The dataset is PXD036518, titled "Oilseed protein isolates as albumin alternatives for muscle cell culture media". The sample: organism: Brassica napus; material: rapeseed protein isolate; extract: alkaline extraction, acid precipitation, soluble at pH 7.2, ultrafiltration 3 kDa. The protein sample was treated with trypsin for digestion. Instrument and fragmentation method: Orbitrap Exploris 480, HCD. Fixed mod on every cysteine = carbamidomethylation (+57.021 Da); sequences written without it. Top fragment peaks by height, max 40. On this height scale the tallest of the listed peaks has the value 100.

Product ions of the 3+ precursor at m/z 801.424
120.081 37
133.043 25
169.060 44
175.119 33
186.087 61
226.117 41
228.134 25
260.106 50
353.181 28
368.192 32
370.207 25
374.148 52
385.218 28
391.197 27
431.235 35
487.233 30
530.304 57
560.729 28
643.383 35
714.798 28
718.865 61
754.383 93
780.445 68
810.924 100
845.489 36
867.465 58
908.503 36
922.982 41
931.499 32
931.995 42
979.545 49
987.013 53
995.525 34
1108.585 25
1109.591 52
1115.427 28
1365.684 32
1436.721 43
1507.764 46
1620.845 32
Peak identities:
- y1 +R, 175.119
- y4 +NAA, 431.235
- y5 +V, 530.304
- y6 +I, 643.383
- y7 +H, 780.445
- y8 +Q, 908.503
- y9 +A, 979.545
- y10 +E, 1108.585
- y12 +EQ, 1365.684
- y13 +A, 1436.721
- y13(2+), 718.865
- y14 +A, 1507.764
- y14(2+), 754.383
- y15 +L, 1620.845
- y15(2+), 810.924
- y16(2+) +L, 867.465
- y17(2+) +Q, 931.499
- y18(2+) +Q, 995.525
- b2 +GQ, 186.087
- y17-17(2+), 922.982
- y18-17(2+), 987.013
- b2-17, 169.060
- internal GGI, 228.134
- internal IQQ, 370.207
- y17(2+) 13C, 931.995
Best hit: GQGGIQQLLAAEQEAQHIVNAAR
Certainty: 99%
Next best: none
PTMs: none | Chemical formula: C101H168N34O34 | Theoretical neutral mass: 2401.2462 Da | Intensity explained: 69% | Bonds covered: 16 of 22 | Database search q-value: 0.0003 | Order taken from the database: G1-Q2, G3-I5, E12-Q13, N20-A22